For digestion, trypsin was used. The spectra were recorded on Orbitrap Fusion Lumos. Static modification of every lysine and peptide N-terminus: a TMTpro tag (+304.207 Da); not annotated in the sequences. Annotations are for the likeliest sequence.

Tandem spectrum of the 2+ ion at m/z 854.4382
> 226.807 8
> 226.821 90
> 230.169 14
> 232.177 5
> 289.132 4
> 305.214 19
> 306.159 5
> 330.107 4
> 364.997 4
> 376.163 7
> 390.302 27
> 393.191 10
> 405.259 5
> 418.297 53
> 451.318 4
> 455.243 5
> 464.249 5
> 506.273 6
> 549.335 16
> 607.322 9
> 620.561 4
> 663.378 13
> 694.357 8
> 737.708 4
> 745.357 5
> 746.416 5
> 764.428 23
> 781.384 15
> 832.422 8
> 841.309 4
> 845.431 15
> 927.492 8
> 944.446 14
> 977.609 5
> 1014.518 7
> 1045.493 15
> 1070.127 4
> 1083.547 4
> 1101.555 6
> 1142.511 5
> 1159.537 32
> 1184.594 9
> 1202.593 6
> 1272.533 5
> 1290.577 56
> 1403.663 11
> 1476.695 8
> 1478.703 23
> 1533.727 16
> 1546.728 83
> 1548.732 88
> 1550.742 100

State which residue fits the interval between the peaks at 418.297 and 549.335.
The match is methionine (M): gap 131.038, residue mass 131.040.

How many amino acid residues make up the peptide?
12 residues.

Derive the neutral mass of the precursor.
In daltons, 1706.862, from (m/z − 1.00728) × 2.

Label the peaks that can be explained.
289.132 y2-NH3, 305.214 intact tag, 306.159 y2, 376.163 y3-NH3, 390.302 a1, 393.191 y3, 418.297 b1, 506.273 y4, 549.335 b2, 607.322 y5, 663.378 b3, 694.357 y6, 746.416 b4-H2O, 764.428 b4, 781.384 y7, 845.431 precursor-H2O(2+), 927.492 b5, 944.446 y8, 1014.518 b6, 1045.493 y9, 1083.547 b7-H2O, 1101.555 b7, 1142.511 y10-NH3, 1159.537 y10, 1184.594 b8-H2O, 1202.593 b8, 1290.577 y11

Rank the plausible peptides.
LMNTYSSTLSMR
Certainty: high, 99%